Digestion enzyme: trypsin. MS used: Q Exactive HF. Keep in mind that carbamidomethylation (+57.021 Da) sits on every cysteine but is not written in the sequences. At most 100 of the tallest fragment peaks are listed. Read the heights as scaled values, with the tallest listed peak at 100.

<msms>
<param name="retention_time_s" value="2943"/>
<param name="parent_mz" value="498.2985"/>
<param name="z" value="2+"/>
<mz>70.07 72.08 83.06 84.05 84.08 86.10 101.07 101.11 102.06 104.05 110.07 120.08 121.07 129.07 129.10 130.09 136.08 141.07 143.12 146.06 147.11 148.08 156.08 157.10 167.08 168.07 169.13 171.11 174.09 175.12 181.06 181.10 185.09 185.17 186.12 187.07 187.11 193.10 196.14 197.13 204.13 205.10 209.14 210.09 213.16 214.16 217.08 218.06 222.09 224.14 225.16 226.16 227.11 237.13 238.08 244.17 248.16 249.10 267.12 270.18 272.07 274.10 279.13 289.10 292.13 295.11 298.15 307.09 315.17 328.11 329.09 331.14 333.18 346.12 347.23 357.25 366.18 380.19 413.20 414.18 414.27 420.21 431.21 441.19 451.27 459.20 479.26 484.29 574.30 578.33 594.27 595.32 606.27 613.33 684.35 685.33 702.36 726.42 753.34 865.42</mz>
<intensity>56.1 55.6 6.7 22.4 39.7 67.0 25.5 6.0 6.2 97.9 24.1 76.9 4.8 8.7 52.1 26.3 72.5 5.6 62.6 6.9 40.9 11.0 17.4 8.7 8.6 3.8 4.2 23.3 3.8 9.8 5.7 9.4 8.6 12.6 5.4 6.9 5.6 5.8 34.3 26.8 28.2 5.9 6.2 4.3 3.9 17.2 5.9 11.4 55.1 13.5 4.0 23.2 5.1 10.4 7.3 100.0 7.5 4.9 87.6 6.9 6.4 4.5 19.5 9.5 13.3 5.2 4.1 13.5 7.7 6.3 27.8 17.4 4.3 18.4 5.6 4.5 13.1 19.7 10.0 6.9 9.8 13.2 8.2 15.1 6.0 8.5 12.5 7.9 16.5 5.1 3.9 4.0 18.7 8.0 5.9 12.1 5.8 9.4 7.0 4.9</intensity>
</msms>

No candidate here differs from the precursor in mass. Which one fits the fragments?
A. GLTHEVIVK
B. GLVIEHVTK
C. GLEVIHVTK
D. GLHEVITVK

Answer: B
Matched ions (b and y): 2 for A, 8 for B, 5 for C and 3 for D.

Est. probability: 99%
Peak annotations: 86.10 L/I immonium, 143.12 a2, 72.08 V immonium, 129.10 y1-H2O, 147.11 y1, 84.08 K-NH3 immonium, 130.09 y1-NH3, 110.07 H immonium, 171.11 b2, 84.05 E-H2O immonium, 726.42 y6, 613.33 y5, 484.29 y4, 248.16 y2, 270.18 b3, 102.06 E immonium, 101.11 K immonium, 347.23 y3, 595.32 y5-H2O
Probably mixed in: MYQCGLPK, charge 2, m/z 498.74; its peaks: 244.17 y2, 295.11 b2, 357.25 y3, 414.27 y4, 574.30 y5, 702.36 y6, 865.42 y7